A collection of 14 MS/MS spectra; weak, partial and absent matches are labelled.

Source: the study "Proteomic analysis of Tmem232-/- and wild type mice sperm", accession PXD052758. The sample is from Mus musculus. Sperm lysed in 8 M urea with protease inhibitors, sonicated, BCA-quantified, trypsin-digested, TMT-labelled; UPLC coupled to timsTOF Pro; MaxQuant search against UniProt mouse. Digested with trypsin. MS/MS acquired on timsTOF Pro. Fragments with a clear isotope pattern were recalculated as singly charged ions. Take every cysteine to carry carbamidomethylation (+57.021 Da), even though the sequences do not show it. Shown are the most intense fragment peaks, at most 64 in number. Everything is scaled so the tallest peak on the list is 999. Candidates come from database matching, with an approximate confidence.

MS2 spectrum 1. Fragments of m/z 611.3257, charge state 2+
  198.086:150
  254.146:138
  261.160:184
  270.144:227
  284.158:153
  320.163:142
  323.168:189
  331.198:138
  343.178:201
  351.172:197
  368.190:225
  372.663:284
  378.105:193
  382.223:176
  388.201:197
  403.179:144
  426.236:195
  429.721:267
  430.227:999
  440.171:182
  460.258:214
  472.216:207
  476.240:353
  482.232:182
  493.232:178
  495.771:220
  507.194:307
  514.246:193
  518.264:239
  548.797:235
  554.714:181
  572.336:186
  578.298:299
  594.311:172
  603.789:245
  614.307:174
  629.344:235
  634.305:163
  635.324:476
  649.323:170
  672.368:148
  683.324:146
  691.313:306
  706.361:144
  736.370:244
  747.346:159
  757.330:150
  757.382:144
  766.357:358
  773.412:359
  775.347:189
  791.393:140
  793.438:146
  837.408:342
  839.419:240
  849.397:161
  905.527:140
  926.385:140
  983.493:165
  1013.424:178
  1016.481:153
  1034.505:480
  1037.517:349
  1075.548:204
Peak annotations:
y3 +M[Oxidation]GK	351.17
y6 +GLQ	649.32
y7 +S	736.37
y8 +T	837.41
y10 +SL	1037.52
b11	1075.55
y7-64	672.37
y8-64	773.41
b3-18	254.15
Proposed sequence: IASLTSGLQM[Oxidation]GK
Reliability: probable, 90%
Alternatives: none
Mods: oxidation on M10
Chemical formula: C51H92N14O18S
Explained intensity: 15%
Cleavages seen: 6 of 11
Protein match: Sodium/potassium-transporting ATPase subunit alpha-4 (Atp1a4, Q9WV27)

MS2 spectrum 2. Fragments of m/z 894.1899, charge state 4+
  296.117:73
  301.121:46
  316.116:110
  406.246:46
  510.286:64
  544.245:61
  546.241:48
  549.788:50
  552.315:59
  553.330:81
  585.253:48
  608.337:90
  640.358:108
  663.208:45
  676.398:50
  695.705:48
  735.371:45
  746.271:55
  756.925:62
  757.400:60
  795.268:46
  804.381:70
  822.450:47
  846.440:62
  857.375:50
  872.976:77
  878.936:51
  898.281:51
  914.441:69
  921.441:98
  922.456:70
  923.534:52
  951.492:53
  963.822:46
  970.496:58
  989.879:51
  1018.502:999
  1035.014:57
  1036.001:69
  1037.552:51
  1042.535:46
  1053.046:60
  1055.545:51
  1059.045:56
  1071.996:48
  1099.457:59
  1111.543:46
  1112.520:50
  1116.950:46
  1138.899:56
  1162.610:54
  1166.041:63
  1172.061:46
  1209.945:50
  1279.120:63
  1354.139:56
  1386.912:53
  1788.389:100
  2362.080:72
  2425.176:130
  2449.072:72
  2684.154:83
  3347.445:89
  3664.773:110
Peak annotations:
y3 +MKK	406.25
y6 +AEE	735.37
y7 +W	921.44
y8 +P	1018.50
b5	553.33
b6 +S	640.36
b17^2	1036.00
b9-18	951.49
b21-18	2425.18
Proposed sequence: LPTLQSVETELCYNVHWAAETLPWAEEMKK
Reliability: uncertain, 60%
Alternatives: none

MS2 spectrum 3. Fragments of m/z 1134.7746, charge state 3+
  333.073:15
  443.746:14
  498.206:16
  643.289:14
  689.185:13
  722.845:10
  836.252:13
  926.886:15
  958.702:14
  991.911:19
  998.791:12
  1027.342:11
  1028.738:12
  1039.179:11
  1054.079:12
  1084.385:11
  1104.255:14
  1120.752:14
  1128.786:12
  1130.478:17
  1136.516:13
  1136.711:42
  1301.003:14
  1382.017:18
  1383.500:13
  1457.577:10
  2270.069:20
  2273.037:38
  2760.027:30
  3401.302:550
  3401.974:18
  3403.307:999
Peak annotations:
y7^2	443.75
y23	2760.03
b6	643.29
p-18^3	1128.79
Proposed sequence: VEGDEICDCGSEAECGPDSCCEPNRCVLK
Reliability: uncertain, 60%
Alternatives: none

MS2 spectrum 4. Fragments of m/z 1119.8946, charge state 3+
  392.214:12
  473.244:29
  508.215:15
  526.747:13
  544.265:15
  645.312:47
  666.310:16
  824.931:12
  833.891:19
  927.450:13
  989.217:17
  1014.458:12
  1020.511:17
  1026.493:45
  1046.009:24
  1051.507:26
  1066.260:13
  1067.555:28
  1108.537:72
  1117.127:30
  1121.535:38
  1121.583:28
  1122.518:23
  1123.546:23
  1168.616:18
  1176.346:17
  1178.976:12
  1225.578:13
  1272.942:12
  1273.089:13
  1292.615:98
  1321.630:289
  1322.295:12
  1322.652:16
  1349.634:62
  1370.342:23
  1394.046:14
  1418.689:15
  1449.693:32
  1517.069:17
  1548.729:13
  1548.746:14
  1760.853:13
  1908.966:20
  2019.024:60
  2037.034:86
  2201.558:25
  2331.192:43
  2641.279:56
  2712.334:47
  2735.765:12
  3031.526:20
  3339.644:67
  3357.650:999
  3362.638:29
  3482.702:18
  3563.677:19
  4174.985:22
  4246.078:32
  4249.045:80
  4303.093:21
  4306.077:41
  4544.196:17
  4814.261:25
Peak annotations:
y4	473.24
y9	1026.49
y12 +PPT	1321.63
y13 +Q	1449.69
b5	544.27
b6 +T	645.31
b17	1908.97
b18 +Q	2037.03
b19^2 +P	1067.56
b28^2	1548.75
y16-18	1760.85
b10-17	1123.55
b18-18	2019.02
p	3357.65
Proposed sequence: SSIQQTPQNRPITQLESQPPTPPETEPNSR
Reliability: probable, 90%
Alternatives: none
Mods: none
Chemical formula: C141H229N43O52
Explained intensity: 56%
Cleavages seen: 8 of 29
Protein match: Cytosolic 5'-nucleotidase 1B (Nt5c1b, Q91YE9)

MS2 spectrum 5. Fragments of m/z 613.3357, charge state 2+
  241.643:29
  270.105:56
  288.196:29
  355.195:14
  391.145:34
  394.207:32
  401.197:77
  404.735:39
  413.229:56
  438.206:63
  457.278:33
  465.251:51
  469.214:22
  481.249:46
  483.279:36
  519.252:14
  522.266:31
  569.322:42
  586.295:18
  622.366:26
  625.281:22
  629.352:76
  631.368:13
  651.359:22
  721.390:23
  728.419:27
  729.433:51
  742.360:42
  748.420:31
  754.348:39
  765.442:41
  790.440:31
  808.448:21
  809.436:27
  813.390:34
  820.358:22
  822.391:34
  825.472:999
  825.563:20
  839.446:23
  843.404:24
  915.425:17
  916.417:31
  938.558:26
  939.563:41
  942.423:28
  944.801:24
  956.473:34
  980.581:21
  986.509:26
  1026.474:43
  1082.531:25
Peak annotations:
y5	629.35
y6 +V	728.42
y7 +P	825.47
y8 +L	938.56
y7-17	808.45
b3-18	270.11
internal-LPVF	457.28
internal-PVFHGL	651.36
Proposed sequence: ASELPVFHGLR
Reliability: probable, 90%
Alternatives: none
Mods: none
Chemical formula: C56H88N16O15
Explained intensity: 47%
Cleavages seen: 4 of 10
Protein match: Dynein axonemal heavy chain 12 (Dnah12, Q3V0Q1)

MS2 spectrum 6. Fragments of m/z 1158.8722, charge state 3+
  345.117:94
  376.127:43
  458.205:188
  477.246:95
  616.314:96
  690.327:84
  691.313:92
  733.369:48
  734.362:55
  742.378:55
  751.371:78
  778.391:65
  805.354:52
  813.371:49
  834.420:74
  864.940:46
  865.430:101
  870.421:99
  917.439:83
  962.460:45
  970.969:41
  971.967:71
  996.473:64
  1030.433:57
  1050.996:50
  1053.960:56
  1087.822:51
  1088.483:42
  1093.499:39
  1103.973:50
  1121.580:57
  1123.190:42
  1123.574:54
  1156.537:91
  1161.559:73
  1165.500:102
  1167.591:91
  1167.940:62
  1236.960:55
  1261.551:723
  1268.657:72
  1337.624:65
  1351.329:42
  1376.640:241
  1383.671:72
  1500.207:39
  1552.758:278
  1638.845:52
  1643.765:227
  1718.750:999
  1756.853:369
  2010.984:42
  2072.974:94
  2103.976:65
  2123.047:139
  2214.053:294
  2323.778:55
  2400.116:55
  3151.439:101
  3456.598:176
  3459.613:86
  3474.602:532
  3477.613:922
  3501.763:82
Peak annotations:
y4	477.25
y8	917.44
y11 +PSC	1261.55
y15	1718.75
y19^2	1103.97
b5	616.31
b10	1121.58
b11 +F	1268.66
b13^2 +TN	742.38
b14 +C	1643.77
b15 +L	1756.85
b17^2 +PS	970.97
b18^2 +C	1051.00
b19 +L	2214.05
b13-18^2	733.37
b14-18^2	813.37
b15-17^2	870.42
b17-17^2	962.46
b28-17	3151.44
p	3474.60
internal-TNC	376.13
internal-CLPS	458.21
Proposed sequence: ITLQCPAHSLFTNCLPSCLPSCLDPDGLCK
Reliability: probable, 90%
Alternatives: none
Mods: only the fixed ones
Chemical formula: C147H236N40O47S5
Explained intensity: 51%
Cleavages seen: 11 of 29

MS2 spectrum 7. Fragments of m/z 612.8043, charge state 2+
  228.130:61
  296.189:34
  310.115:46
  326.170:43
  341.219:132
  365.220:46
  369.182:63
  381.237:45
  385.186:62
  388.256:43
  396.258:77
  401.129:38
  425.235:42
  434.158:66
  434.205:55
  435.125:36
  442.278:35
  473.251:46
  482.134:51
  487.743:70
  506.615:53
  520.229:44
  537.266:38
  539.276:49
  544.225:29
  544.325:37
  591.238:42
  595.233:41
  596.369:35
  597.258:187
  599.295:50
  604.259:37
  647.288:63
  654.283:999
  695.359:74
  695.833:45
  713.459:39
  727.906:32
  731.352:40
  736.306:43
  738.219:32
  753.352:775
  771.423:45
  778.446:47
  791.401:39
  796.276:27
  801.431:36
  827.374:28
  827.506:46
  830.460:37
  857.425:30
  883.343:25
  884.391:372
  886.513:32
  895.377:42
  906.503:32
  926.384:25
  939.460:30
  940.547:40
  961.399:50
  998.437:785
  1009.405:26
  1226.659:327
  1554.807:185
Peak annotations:
y4	434.21
y5 +Y	597.26
y6 +G	654.28
y7 +V	753.35
y8 +M	884.39
y9 +N	998.44
b3 +LLN	341.22
b7	791.40
Proposed sequence: LLNMVGYSGDR
Reliability: secure, 99%
Alternatives: none
Mods: none
Chemical formula: C52H85N15O17S
Explained intensity: 54%
Cleavages seen: 6 of 10
Protein match: Tetratricopeptide repeat domain 39D (Ttc39d, Q0VF76)

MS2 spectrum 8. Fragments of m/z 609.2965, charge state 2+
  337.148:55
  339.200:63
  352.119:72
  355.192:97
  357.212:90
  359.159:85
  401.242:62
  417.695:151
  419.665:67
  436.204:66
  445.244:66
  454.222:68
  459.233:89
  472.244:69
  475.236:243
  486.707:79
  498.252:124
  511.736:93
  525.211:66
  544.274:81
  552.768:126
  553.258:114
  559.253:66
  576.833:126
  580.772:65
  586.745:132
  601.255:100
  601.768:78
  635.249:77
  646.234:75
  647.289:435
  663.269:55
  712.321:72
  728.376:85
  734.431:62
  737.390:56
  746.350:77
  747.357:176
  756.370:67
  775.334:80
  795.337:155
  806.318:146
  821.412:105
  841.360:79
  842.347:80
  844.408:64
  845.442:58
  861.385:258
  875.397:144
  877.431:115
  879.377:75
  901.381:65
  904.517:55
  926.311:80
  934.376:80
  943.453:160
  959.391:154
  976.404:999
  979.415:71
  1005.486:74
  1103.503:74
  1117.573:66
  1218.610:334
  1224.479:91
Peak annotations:
y3 +NWR	475.24
y5 +GD	647.29
y6 +V	746.35
y7 +D	861.39
y8 +D	976.40
b3 +IKD	357.21
b4 +D	472.24
y8-17	959.39
b3-18	339.20
b4-18	454.22
Proposed sequence: IKDDVGDNWR
Reliability: secure, 99%
Alternatives: none
Mods: none
Chemical formula: C52H80N16O18
Explained intensity: 33%
Cleavages seen: 5 of 9
Protein match: Protein Hook homolog 1 (Hook1, Q8BIL5)

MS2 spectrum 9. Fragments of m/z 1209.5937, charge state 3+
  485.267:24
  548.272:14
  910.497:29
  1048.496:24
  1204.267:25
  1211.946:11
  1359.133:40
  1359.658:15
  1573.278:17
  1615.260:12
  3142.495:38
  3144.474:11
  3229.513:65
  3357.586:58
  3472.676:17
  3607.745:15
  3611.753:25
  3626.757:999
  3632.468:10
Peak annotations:
y5	548.27
y24^2	1359.13
y29	3142.50
y30 +S	3229.51
y30^2	1615.26
y31 +Q	3357.59
b5	485.27
b10	910.50
p	3626.76
Proposed sequence: GVIQSPISGAPTCQLQDAVEDHVLVFDMATGNTR
Reliability: uncertain, 60%
Alternatives: none

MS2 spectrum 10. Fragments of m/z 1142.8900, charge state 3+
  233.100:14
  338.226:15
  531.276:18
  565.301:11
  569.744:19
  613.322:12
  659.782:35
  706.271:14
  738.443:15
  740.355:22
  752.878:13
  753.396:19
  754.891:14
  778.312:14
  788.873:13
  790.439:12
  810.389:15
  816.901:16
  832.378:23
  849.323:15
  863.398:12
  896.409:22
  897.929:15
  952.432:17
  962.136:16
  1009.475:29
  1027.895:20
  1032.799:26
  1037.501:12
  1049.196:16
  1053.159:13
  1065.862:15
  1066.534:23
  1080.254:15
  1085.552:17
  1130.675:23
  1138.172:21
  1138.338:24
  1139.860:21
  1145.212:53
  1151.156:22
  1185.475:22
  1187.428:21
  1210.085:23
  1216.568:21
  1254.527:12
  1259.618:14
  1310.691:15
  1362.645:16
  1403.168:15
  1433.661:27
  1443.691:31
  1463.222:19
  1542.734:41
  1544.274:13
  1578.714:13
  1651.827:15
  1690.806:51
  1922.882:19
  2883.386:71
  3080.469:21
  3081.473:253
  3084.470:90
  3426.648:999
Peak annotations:
y8	896.41
y9 +L	1009.48
y14^2	752.88
y15^2 +Q	816.90
y27	2883.39
y29 +PT	3081.47
b17^2	897.93
b18 +Q	1922.88
y7-17	778.31
y27-17^2	1433.66
b16-18^2	832.38
p	3426.65
Proposed sequence: MTIPTPGQDQDAHSTTLQPVGLELTETSDSTR
Reliability: uncertain, 60%
Alternatives: none

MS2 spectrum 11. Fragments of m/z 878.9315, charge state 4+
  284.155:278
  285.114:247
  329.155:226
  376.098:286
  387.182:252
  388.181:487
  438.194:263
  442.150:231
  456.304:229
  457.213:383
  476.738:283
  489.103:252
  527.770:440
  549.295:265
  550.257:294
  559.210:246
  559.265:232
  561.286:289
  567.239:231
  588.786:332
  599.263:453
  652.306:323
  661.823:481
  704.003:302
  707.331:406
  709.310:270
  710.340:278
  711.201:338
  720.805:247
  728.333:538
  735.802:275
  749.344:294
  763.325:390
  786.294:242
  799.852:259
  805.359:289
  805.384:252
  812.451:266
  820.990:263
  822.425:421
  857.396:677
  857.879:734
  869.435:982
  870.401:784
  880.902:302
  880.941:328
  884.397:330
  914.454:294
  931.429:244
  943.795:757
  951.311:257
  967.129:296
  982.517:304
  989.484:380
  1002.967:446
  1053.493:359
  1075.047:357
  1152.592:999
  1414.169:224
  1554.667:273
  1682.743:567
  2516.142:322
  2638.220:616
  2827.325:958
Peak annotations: none made
Proposed sequence: unassigned

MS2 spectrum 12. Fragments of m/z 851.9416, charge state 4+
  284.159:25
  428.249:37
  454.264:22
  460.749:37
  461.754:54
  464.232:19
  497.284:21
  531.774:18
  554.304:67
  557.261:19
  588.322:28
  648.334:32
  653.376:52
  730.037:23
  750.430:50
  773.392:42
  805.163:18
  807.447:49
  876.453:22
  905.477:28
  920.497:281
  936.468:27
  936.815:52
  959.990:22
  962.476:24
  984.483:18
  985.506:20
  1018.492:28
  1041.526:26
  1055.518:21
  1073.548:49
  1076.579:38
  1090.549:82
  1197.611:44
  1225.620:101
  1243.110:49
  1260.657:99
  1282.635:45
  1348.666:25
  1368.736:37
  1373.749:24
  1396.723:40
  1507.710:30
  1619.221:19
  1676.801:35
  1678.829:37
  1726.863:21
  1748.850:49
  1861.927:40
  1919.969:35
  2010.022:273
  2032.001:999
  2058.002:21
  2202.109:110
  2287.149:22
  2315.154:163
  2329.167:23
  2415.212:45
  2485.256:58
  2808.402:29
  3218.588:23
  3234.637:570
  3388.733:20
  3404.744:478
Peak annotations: none made
Proposed sequence: unknown

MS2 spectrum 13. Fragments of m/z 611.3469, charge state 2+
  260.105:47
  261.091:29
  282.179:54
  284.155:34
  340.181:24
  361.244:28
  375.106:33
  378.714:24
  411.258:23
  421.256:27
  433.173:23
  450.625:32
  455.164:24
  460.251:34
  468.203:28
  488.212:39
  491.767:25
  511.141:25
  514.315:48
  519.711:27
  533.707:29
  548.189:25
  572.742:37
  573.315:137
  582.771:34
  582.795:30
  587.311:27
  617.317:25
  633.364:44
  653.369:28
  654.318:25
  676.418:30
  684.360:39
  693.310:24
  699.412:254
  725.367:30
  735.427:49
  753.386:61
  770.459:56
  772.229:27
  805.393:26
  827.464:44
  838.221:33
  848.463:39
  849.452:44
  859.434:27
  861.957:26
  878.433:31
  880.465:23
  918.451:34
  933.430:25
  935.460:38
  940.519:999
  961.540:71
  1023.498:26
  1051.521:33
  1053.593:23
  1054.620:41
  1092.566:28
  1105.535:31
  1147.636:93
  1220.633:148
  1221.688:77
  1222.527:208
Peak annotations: none made
Proposed sequence: unassigned

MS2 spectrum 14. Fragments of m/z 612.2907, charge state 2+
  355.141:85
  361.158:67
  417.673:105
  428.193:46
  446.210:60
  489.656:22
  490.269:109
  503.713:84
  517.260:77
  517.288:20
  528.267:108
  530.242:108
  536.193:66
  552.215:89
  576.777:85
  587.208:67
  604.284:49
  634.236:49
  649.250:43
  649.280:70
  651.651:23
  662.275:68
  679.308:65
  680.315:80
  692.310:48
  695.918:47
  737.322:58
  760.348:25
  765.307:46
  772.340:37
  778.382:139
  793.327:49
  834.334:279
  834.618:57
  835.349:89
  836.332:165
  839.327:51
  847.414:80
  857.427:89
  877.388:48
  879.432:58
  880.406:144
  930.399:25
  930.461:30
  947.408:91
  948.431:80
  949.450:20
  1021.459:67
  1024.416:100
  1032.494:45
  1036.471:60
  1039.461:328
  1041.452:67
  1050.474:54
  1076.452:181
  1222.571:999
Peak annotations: none made
Proposed sequence: no peptide assigned